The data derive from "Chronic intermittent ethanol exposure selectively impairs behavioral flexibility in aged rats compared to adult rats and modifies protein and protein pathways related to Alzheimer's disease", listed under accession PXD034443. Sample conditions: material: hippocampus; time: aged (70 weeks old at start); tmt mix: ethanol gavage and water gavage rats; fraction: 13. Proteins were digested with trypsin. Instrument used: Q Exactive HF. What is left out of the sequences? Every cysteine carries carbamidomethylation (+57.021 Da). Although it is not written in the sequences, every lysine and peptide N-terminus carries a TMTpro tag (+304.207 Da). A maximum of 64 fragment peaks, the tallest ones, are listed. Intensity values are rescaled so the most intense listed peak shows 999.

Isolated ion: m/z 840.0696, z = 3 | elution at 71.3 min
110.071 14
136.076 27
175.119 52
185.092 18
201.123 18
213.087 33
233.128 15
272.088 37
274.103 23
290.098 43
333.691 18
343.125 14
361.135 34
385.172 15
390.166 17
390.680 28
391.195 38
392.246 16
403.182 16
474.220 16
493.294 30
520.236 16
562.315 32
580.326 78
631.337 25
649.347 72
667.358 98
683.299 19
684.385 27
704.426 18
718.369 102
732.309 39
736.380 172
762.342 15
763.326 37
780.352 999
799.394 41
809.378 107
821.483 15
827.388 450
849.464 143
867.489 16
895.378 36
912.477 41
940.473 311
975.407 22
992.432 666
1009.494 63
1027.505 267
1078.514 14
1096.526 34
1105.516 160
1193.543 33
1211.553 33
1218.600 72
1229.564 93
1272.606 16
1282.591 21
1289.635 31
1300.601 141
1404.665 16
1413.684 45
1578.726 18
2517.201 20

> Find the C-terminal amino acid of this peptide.
That is arginine (R).

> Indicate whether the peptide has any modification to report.
No, none.

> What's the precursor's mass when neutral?
It comes to 2517.187 Da, via (m/z − 1.00728) × 3.

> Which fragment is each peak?
175.12 is y1 +R; 391.20 is y3 +SE; 520.24 is y4 +E; 683.30 is y5 +Y; 780.35 is y6 +P; 390.68 is y6(2+); 895.38 is y7 +D; 992.43 is y8 +P; 1105.52 is y9 +L; 1218.60 is y10 +L; 1289.64 is y11 +A; 1404.67 is y12 +D; 1578.73 is y14 +SS; 392.25 is b1 +S; 493.29 is b2 +T; 580.33 is b3 +S; 667.36 is b4 +S; 827.39 is b5 +C; 940.47 is b6 +I; 1027.51 is b7 +S; 1229.56 is b9 +SD; 1300.60 is b10 +A; 1413.68 is b11 +L; 762.34 is y6-H2O; 763.33 is y6-NH3; 975.41 is y8-NH3; 1272.61 is y11-NH3; 562.32 is b3-H2O; 649.35 is b4-H2O; 809.38 is b5-H2O; 1009.49 is b7-H2O; 1096.53 is b8-H2O; 1211.55 is b9-H2O; 1282.59 is b10-H2O; 799.39 is a5; 912.48 is a6; 185.09 is internal PD-CO; 201.12 is internal IS; 213.09 is internal PD; 272.09 is internal SSD-H2O; 274.10 is internal SDA; 290.10 is internal SSD; 361.14 is internal SSDA; 390.17 is internal PYE; 403.18 is internal ISSD; 136.08 is Imm-Y

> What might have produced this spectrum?
STSSCISSDALLPDPYESER
Match confidence: firm
Also possible: none

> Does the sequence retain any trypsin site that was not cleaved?
There are none.

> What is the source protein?
Histone-lysine N-methyltransferase SETD7 (Setd7, A0A8I6A0F7), residues 197 to 216.

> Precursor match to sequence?
Theoretical m/z 840.0695; mass error +0.2 ppm.

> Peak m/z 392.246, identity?
The peak at m/z 392.246 comes from b1, that is, the first residue (S), charge 1+.